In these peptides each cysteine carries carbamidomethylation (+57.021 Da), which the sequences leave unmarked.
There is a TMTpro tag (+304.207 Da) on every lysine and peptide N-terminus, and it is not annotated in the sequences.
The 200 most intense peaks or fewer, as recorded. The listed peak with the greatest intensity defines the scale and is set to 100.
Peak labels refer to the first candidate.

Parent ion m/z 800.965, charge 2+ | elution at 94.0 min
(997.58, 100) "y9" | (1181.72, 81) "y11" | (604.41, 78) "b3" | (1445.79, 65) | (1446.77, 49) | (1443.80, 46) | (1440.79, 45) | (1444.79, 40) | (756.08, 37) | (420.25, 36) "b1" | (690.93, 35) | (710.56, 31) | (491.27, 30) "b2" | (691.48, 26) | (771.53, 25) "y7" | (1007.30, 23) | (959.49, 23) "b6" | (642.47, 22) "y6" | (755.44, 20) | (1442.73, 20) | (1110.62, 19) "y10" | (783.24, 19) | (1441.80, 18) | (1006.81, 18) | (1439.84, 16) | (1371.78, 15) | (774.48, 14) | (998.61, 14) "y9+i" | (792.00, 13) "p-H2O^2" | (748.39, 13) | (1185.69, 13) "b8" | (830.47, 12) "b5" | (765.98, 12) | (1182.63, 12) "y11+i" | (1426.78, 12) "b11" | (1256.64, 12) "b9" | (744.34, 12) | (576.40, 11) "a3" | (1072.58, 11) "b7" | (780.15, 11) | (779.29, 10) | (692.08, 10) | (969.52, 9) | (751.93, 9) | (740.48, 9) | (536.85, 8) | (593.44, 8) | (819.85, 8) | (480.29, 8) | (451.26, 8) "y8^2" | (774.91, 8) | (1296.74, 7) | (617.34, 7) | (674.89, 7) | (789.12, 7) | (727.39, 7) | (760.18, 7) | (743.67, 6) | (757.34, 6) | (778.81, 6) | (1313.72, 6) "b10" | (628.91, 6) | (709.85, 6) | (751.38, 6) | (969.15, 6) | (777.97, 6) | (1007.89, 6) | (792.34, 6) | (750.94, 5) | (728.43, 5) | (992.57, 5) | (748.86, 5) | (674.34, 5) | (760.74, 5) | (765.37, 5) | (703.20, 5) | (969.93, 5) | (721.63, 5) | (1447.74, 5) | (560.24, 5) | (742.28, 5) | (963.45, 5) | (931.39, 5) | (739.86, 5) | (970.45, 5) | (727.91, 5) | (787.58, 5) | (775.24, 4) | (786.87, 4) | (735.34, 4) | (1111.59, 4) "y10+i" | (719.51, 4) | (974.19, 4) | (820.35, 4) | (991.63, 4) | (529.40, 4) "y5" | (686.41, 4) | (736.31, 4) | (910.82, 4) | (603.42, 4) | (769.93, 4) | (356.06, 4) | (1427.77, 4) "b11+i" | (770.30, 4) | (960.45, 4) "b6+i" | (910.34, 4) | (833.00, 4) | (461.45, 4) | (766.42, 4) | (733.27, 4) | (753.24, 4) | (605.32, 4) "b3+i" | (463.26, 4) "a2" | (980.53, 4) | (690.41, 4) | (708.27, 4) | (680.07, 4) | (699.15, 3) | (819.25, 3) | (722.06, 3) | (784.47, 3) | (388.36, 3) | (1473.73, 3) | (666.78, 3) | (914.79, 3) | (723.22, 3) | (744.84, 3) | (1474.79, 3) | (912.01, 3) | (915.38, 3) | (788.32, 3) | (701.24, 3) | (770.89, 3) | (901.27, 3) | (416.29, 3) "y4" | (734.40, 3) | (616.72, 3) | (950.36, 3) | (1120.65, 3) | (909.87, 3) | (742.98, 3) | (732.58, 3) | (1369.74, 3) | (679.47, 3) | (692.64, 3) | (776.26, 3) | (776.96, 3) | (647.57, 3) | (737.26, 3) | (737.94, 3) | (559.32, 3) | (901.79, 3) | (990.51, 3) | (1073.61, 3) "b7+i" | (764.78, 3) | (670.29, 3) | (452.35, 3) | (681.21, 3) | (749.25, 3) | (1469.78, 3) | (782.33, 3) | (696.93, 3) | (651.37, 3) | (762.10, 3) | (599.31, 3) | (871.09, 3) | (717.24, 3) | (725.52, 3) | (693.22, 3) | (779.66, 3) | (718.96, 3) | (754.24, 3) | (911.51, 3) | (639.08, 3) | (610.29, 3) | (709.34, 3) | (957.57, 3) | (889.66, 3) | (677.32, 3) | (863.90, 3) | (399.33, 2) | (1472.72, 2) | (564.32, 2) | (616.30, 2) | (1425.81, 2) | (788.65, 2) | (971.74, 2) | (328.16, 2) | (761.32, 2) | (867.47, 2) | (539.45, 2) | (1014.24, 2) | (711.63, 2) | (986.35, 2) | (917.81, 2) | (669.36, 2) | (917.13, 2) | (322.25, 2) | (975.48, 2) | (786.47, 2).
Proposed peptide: DALPEELLAGIR
Match confidence: 99%
Chemical formula: C65[13C]7H122N16[15N]2O22
Calculated mass: 1599.9157 Da
Share of listed intensity explained: 32%
Protein match: Putative two-component system response regulator (KY5_5394, A0A291QFN0)
Position in protein: 103-114
Taxon: Streptomyces formicae

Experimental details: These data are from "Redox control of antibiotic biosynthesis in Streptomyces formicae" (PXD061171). Organism of origin: Streptomyces formicae. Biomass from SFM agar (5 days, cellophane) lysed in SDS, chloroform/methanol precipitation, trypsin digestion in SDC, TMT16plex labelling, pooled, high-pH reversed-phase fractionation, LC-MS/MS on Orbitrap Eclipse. Enzyme used for proteolysis: trypsin. Fragmentation by CID; spectra measured on Orbitrap Eclipse. Fragment tolerance: 0.5 m/z.